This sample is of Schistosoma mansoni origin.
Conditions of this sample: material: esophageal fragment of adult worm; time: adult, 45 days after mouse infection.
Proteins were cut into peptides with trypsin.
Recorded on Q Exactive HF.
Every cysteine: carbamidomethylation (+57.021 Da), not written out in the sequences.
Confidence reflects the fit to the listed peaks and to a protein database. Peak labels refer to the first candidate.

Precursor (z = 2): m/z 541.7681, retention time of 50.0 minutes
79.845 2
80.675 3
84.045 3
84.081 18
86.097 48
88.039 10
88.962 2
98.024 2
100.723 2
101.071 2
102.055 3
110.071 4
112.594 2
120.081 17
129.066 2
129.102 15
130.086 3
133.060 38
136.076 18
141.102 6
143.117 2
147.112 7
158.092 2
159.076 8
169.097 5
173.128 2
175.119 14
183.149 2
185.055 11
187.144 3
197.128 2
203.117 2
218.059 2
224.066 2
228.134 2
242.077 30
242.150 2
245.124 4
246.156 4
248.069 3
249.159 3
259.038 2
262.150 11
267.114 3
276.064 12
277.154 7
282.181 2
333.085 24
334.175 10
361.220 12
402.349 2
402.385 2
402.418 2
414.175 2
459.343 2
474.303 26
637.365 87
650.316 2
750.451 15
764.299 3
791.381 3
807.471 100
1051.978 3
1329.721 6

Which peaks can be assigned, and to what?
175.119	y1 +R
262.150	y2 +S
361.220	y3 +V
474.303	y4 +L
637.365	y5 +Y
750.451	y6 +L
807.471	y7 +G
276.064	b2 +DC
333.085	b3 +G
158.092	y1-NH3
245.124	y2-NH3
88.039	a1
248.069	a2
218.059	int CG
249.159	int LY-CO
277.154	int LY
334.175	int GLY
86.097	immonium L/I
136.076	immonium Y

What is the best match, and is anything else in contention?
DCGLYLVSR
P(correct): 99%